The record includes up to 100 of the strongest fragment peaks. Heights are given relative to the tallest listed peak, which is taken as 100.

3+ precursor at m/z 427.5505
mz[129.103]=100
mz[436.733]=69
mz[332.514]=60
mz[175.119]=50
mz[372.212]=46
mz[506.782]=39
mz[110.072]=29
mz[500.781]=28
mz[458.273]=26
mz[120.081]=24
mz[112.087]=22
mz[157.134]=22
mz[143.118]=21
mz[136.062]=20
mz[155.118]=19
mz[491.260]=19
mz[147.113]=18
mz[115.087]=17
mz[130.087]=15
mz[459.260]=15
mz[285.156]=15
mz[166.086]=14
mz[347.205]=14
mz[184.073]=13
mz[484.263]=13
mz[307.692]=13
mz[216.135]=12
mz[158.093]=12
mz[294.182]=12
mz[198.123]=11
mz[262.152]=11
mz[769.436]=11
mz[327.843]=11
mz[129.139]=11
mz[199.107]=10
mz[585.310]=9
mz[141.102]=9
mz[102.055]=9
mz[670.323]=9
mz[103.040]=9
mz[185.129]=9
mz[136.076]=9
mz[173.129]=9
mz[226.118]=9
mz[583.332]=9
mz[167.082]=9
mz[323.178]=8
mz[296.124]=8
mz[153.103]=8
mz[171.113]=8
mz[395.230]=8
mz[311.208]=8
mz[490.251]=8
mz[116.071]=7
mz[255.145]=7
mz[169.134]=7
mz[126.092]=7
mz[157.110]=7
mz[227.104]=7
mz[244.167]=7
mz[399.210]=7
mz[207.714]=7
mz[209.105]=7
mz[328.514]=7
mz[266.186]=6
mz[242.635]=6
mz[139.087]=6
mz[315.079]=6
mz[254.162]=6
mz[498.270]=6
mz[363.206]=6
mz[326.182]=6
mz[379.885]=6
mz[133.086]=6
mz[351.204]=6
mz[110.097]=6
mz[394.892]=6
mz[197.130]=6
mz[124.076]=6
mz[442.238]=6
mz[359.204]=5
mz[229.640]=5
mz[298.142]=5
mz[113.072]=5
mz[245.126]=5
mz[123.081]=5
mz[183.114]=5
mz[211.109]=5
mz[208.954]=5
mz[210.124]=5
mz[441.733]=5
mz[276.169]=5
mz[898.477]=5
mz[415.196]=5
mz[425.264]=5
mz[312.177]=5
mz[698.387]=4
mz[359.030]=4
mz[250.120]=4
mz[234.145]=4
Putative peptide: S(ph)LKEERPVSR
Probability correct: 99%
Molecular formula: C50H90N17O20P
Precursor mass error: +0.9 ppm
Protein match: Serine/threonine-protein kinase apg-1 (apg-1, Q7RX99)
Protein positions: 349-358
Taxon: Neurospora crassa
Measured neutral mass: 1279.630 Da
Order not shown by the fragments: S1-L2, P7-V8
Ion assignments:
- y1, 175.12
- y2, 262.15
- y4, 458.27
- y4^2, 229.64
- y5^2, 307.69
- y6^2, 372.21
- y7^2, 436.73
- y8^2, 500.78
- y1-H2O, 157.11
- y1-NH3, 158.09
- y2-NH3, 245.13
- b2-H3PO4, 183.11
- b3-H3PO4, 311.21
- precursor-H3PO4^3, 394.89
- int(EER), 415.20
- immonium E, 102.06
- immonium R-NH3, 112.09
- precursor-H3PO4^3 isotope, 395.23

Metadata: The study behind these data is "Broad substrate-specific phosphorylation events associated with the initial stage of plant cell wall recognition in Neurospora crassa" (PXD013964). Derived from Neurospora crassa. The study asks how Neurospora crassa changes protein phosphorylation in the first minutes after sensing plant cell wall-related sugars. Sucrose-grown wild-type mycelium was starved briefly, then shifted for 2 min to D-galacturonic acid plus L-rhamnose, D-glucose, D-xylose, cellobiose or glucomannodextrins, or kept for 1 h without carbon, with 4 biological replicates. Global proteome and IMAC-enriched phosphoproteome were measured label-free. Mycelia lysed, reduced, alkylated, trypsin digested, C18 desalted; 200 µg peptides enriched for phosphopeptides by Fe3+-NTA IMAC; label-free LC-MS/MS on Q Exactive (HF) for global and phospho-proteome. Sample conditions: strain: FGSC 2489; genotype: wild type; medium: Vogel's salts, pre-grown on 2% sucrose; treatment: cellobiose; dose: 0.5%; time: 2 minute; extract: IMAC phosphopeptide enrichment. Digested with trypsin.